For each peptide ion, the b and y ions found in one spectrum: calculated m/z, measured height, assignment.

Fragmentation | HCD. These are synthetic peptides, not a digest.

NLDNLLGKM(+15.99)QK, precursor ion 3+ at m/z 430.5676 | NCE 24
> 147.113 40 = y1+
> 228.134 100 = b2+
> 275.171 10 = y2+
> 304.165 150 = y5++
> 343.161 90 = b3+
> 360.707 100 = y6++
> 417.249 60 = y7++
> 422.207 50 = y3+
> 474.271 400 = y8++
> 531.784 1000 = y9++
> 570.288 20 = b5+
> 588.326 250 = y10++
> 607.323 220 = y5+
> 720.407 90 = y6+
> 833.491 10 = y7+

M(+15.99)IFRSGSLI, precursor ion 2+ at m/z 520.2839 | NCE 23
> 132.102 560 = y1+
> 245.186 290 = y2+
> 261.127 320 = b2+
> 332.218 30 = y3+
> 354.679 30 = b6++
> 389.239 10 = y4+
> 398.195 410 = b7++
> 408.195 70 = b3+
> 454.737 380 = b8++
> 476.271 50 = y5+
> 564.296 100 = b4+
> 632.373 160 = y6+
> 651.328 50 = b5+
> 708.350 100 = b6+
> 779.441 940 = y7+
> 795.382 1000 = b7+
> 892.525 70 = y8+
> 908.466 990 = b8+

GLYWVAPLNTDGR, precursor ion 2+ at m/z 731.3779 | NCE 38
> 171.113 90 = b2+
> 175.119 70 = y1+
> 232.140 620 = y2+
> 334.176 260 = b3+
> 347.167 40 = y3+
> 386.701 40 = y7++
> 422.220 10 = y8++
> 448.215 40 = y4+
> 520.255 140 = b4+
> 562.258 80 = y5+
> 619.324 40 = b5+
> 675.342 70 = y6+
> 690.361 20 = b6+
> 772.395 980 = y7+
> 843.432 1000 = y8+
> 942.500 600 = y9+
> 1128.580 190 = y10+
> 1291.643 20 = y11+

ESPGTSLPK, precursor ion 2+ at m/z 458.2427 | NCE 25
> 147.113 20 = y1+
> 217.082 40 = b2+
> 244.166 80 = y2+
> 350.205 1000 = y7++
> 393.721 30 = y8++
> 444.282 40 = y4+
> 545.329 30 = y5+
> 602.351 80 = y6+
> 699.404 170 = y7+

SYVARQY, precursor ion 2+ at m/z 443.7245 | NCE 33
> 182.081 80 = y1+
> 251.103 210 = b2+
> 310.140 20 = y2+
> 350.171 20 = b3+
> 466.241 70 = y3+
> 537.278 560 = y4+
> 577.309 20 = b5+
> 636.346 1000 = y5+
> 705.368 10 = b6+
> 799.410 30 = y6+

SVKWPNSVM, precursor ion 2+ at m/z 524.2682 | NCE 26
> 150.058 832 = y1+
> 187.108 494 = b2+
> 249.127 236 = y2+
> 315.203 79 = b3+
> 336.159 22 = y3+
> 356.692 45 = b6++
> 400.208 405 = b7++
> 449.743 214 = b8++
> 480.752 34 = y8++
> 501.282 247 = b4+
> 547.254 259 = y5+
> 598.335 56 = b5+
> 712.378 438 = b6+
> 733.334 292 = y6+
> 799.410 719 = b7+
> 861.429 1000 = y7+
> 898.478 438 = b8+

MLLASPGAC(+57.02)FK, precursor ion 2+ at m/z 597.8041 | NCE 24
> 147.113 50 = y1+
> 245.132 1000 = b2+
> 294.181 30 = y2+
> 340.165 30 = y6++
> 358.216 450 = b3+
> 383.681 90 = y7++
> 429.253 170 = b4+
> 454.212 50 = y3+
> 475.742 100 = y9++
> 516.285 130 = b5+
> 532.284 50 = y10++
> 582.270 60 = y5+
> 679.323 970 = y6+
> 766.355 820 = y7+
> 837.392 920 = y8+
> 950.476 970 = y9+
> 1063.560 90 = y10+

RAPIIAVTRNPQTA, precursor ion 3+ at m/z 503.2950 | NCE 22
> 191.103 397 = y2+
> 276.187 74 = b5++
> 311.705 221 = b6++
> 361.240 118 = b7++
> 394.206 29 = y7++
> 411.763 74 = b8++
> 416.214 103 = y4+
> 438.282 221 = b4+
> 443.741 44 = y8++
> 479.259 44 = y9++
> 489.814 309 = b9++
> 530.257 44 = y5+
> 546.835 471 = b10++
> 551.366 206 = b5+
> 622.404 309 = b6+
> 659.391 1000 = b12++
> 686.358 74 = y6+
> 709.915 74 = b13++
> 721.472 29 = b7+
> 787.406 206 = y7+
> 886.474 59 = y8+
> 957.511 44 = y9+

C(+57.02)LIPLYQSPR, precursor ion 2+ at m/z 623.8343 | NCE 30
> 274.122 540 = b2+
> 359.204 70 = y3+
> 387.206 180 = b3+
> 430.735 120 = y7++
> 487.262 40 = y4+
> 650.326 50 = y5+
> 763.410 30 = y6+
> 860.462 1000 = y7+
> 973.547 110 = y8+

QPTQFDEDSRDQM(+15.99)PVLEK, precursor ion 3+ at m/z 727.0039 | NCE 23
> 327.166 111 = b3+
> 585.361 56 = y5+
> 609.811 500 = y10++
> 667.324 222 = y11++
> 731.846 222 = y12++
> 789.359 889 = y13++
> 862.893 1000 = y14++
> 926.923 111 = y15++
> 977.447 167 = y16++

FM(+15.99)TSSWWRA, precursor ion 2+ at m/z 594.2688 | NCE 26
> 246.156 60 = y2+
> 295.111 360 = b2+
> 396.159 80 = b3+
> 432.235 90 = y3+
> 483.191 10 = b4+
> 520.735 70 = y8++
> 549.745 50 = b8++
> 618.315 90 = y4+
> 705.347 160 = y5+
> 792.379 280 = y6+
> 893.426 1000 = y7+
> 1040.462 60 = y8+

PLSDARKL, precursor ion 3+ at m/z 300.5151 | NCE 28
> 132.102 120 = y1+
> 211.144 160 = b2+
> 244.171 520 = y4++
> 260.197 60 = y2+
> 298.176 60 = b3+
> 301.685 80 = y5++
> 320.674 60 = b6++
> 345.201 300 = y6++
> 384.722 20 = b7++
> 401.743 110 = y7++
> 413.203 130 = b4+
> 416.298 80 = y3+
> 487.335 600 = y4+
> 602.362 440 = y5+
> 689.394 1000 = y6+

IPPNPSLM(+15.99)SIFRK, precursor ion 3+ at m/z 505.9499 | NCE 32
> 147.113 45 = y1+
> 211.144 281 = b2+
> 282.187 22 = y4++
> 303.214 56 = y2+
> 325.703 45 = y5++
> 399.221 124 = y6++
> 422.240 22 = b4+
> 450.282 337 = y3+
> 455.763 45 = y7++
> 499.279 45 = y8++
> 547.805 888 = y9++
> 563.366 124 = y4+
> 604.826 225 = y10++
> 606.325 382 = b6+
> 650.398 539 = y5+
> 653.353 1000 = y11++
> 701.879 517 = y12++
> 719.409 56 = b7+
> 797.434 191 = y6+
> 910.518 67 = y7+
> 997.550 79 = y8+
> 1094.603 528 = y9+
> 1208.646 22 = y10+